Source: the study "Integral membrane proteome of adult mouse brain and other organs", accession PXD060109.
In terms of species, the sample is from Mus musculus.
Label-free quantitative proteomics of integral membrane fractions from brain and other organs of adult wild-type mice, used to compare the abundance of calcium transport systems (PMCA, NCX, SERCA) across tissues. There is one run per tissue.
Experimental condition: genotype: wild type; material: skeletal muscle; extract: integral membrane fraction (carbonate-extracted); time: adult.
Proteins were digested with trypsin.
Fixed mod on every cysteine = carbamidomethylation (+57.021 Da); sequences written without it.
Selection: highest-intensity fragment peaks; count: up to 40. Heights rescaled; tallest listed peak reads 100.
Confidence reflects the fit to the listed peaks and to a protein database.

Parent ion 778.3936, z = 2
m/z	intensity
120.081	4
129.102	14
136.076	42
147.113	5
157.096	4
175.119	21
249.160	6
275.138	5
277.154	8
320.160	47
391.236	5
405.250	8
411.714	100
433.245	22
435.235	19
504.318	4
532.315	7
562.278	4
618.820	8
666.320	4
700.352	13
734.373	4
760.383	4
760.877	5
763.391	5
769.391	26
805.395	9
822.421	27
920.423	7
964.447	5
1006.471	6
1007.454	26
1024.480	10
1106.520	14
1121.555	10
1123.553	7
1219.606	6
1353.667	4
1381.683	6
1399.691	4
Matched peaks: y1 +R at 175.119, y3 +PY at 435.235, y7 at 822.421, y7 2+ at 411.714, y9 +SD at 1024.480, y10 +V at 1123.553, y10 2+ at 562.278, y11 2+ +L at 618.820, y12 +Y at 1399.691, y12 2+ at 700.352, b2 +GV at 157.096, b3 +Y at 320.160, b4 +L at 433.245, b5 +V at 532.315, b7 +SD at 734.373, b11 at 1121.555, b13 +PY at 1381.683, y7-NH3 at 805.395, y8-NH3 at 920.423, y9-H2O at 1006.471, y9-NH3 at 1007.454, y10-NH3 at 1106.520, y11-NH3 at 1219.606, a2 at 129.102, a4 at 405.250, a5 at 504.318, p-H2O 2+ at 769.391, int YL-CO at 249.160, int YL at 277.154, Y immonium at 136.076
Sequences that fit:
* GVYLVSDGSSRPYR | 0.99
Matched intensity: 92% | Bonds covered: 7 of 13 | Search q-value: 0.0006 | From protein: NADH dehydrogenase [ubiquinone] iron-sulfur protein 2, mitochondrial (Ndufs2, Q91WD5) | Organism: Mus musculus | Cleavage: one end was not made by the enzyme | Stretches of unproven order: G1-V2, S6-D7, G8-R11, P12-Y13